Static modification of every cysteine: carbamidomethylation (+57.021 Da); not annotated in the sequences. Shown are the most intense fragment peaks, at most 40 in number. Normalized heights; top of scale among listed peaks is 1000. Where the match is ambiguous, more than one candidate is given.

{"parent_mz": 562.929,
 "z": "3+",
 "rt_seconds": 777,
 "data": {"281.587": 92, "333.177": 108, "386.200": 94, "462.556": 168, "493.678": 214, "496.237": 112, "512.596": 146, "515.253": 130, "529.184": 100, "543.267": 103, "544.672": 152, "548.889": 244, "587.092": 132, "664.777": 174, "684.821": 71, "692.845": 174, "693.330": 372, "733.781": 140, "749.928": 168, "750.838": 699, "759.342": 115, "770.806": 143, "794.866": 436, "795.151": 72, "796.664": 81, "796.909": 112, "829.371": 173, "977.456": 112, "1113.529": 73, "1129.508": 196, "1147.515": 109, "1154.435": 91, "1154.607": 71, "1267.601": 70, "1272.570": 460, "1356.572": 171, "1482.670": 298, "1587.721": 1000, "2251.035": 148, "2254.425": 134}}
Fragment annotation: y7 at 829.37; y9^2+ at 515.25; y11 at 1272.57; y12^2+ at 693.33; y12^3+ at 462.56; y13^2+ at 750.84; y14 at 1587.72; b5 at 543.27; y12-NH3^2+ at 684.82; y13-H2O at 1482.67; b9-H2O at 977.46
Suggested sequence: VSDLQDSLHQSQDSK (prob. 0.99)
Mods: none
Formula: C68H111N21O29
Calculated mass: 1685.7857 Da
Share of listed intensity explained: 47%
Bond coverage: 7 of 14
Precursor neutral mass: 1685.765 Da
Residues whose order the peaks leave open: S7-L8, H9-K15

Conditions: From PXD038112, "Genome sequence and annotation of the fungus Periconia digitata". The sample was prepared from Periconia digitata. Mycelium ground in liquid nitrogen, sequential Tris/NaCl/urea/guanidine extraction, reduction, alkylation, trypsin digestion, C18 cleanup; nanoUHPLC timsTOF Pro PASEF DDA, Aurora C18 column, 57 min gradient. Recorded for this sample: strain: Y3 (CNCM I-4278); material: mycelium. Proteins were subjected to digestion with trypsin. Acquired on timsTOF Pro.